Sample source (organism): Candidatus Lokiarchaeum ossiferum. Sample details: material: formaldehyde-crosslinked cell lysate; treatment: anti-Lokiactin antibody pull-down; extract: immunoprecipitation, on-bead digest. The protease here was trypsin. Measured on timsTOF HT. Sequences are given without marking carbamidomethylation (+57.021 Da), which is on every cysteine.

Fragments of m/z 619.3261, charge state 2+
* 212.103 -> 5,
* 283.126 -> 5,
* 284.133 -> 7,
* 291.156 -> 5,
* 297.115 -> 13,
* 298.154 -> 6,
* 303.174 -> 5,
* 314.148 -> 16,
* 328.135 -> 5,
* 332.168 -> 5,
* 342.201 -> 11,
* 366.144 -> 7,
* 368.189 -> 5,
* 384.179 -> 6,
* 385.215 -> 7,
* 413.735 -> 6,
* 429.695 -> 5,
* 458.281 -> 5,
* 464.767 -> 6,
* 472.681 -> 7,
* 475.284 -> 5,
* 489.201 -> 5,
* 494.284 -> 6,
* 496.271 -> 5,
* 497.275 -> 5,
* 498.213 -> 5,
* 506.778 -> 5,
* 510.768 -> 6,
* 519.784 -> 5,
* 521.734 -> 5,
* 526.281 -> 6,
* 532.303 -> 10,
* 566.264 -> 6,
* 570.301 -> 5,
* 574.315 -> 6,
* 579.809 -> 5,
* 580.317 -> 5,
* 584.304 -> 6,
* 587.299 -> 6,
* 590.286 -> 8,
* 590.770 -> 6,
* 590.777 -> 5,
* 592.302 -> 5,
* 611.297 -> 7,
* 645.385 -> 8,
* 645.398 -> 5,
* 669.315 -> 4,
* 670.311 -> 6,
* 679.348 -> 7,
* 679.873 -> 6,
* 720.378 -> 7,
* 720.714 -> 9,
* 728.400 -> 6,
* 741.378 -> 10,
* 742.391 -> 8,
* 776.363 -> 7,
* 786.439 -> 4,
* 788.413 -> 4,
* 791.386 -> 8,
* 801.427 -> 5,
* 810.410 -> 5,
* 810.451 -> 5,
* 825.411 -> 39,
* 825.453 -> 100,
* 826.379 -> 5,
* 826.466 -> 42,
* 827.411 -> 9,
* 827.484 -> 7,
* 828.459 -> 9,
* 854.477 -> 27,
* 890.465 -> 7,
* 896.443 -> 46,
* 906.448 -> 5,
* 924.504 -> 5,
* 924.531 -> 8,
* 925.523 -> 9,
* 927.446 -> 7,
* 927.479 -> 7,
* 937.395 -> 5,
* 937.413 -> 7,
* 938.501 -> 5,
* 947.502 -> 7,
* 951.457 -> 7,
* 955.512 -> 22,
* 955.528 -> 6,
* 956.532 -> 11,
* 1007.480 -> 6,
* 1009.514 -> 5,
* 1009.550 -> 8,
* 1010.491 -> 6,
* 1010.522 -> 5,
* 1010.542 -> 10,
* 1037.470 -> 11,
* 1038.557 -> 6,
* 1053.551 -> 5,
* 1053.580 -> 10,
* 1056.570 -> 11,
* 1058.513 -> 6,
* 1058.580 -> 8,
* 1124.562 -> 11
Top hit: LDLAGRDITTY - firm
Formula: C54H88N14O19; Theoretical neutral mass: 1236.6350 Da; Share of listed intensity explained: 23%; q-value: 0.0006; Protein match: Actin, cytoplasmic 2 (NEF87_003313, A0ABY6HUK8); Location: 181-191; Peptide ends: one end was not made by the enzyme; Order not shown by the fragments: G5-D7
Ion assignments:
| m/z | ion |
|---|---|
| 283.126 | y(2) |
| 342.201 | b(3) |
| 384.179 | y(3) |
| 496.271 | y(9)-H2O++ |
| 519.784 | b(10)-H2O++ |
| 741.378 | b(7) |
| 825.411 | y(7) |
| 854.477 | b(8) |
| 896.443 | y(8) |
| 938.501 | b(9)-NH3 |
| 955.528 | b(9) |
| 1009.514 | y(9) |
| 1010.522 | y(9) M+1 |
| 1038.557 | b(10)-H2O |
| 1056.570 | b(10) |
| 1124.562 | y(10) |